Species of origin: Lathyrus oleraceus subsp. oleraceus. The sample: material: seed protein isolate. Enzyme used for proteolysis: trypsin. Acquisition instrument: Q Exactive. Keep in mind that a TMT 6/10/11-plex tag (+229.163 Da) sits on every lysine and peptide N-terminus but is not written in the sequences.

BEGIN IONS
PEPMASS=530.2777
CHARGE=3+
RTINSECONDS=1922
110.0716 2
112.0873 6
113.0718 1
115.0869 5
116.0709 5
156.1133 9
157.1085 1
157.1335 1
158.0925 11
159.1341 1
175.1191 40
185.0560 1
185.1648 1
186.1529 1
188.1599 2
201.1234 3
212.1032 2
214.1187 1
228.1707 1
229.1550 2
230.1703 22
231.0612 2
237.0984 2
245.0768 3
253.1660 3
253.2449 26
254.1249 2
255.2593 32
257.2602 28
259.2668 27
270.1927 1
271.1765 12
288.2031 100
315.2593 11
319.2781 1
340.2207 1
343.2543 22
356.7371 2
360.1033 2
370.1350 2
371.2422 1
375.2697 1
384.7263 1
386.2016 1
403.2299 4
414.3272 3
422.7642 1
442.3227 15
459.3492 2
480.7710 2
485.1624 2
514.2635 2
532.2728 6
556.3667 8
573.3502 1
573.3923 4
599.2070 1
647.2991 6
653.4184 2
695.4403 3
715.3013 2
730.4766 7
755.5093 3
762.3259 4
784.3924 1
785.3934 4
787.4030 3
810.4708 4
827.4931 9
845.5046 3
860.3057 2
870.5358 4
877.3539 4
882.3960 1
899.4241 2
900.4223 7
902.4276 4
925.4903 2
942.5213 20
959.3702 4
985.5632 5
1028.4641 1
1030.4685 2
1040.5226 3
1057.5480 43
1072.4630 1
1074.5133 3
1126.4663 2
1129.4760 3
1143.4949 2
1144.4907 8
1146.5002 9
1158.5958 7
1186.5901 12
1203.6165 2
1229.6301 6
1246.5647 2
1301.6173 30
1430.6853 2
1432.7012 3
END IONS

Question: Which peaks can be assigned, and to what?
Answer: 175.1191 (y1 +R), 288.2031 (y2 +L), 403.2299 (y3 +D), 532.2728 (y4 +E), 647.2991 (y5 +D), 762.3259 (y6 +D), 877.3539 (y7 +D), 1246.5647 (y10 +VNR), 343.2543 (b1 +L), 442.3227 (b2 +V), 556.3667 (b3 +N), 356.7371 (b4++ +R), 827.4931 (b5 +D), 942.5213 (b6 +D), 1057.5480 (b7 +D), 1186.5901 (b8 +E), 1301.6173 (b9 +D), 157.1085 (y1-H2O), 158.0925 (y1-NH3), 270.1927 (y2-H2O), 271.1765 (y2-NH3), 386.2016 (y3-NH3), 514.2635 (y4-H2O), 695.4403 (b4-NH3), 810.4708 (b5-NH3), 925.4903 (b6-NH3), 1040.5226 (b7-NH3), 315.2593 (a1), 414.3272 (a2), 1158.5958 (a8), 214.1187 (int(VN)), 231.0612 (int(DD)), 245.0768 (int(DE)), 360.1033 (int(DDE)), 112.0873 (immonium R-NH3), 230.1703 (whole tag)

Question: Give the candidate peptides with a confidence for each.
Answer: LVNRDDDEDLR
Assignment confidence: 0.99
Alternative assignments: none

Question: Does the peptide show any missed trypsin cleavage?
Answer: 1 found, after R4.

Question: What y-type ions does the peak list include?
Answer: y1, y2, y3, y4, y5, y6, y7 and y10.

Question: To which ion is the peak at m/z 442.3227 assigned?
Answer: The annotation at m/z 442.3227 is b2, which stands for the first 2 residues (LV), charge 1+.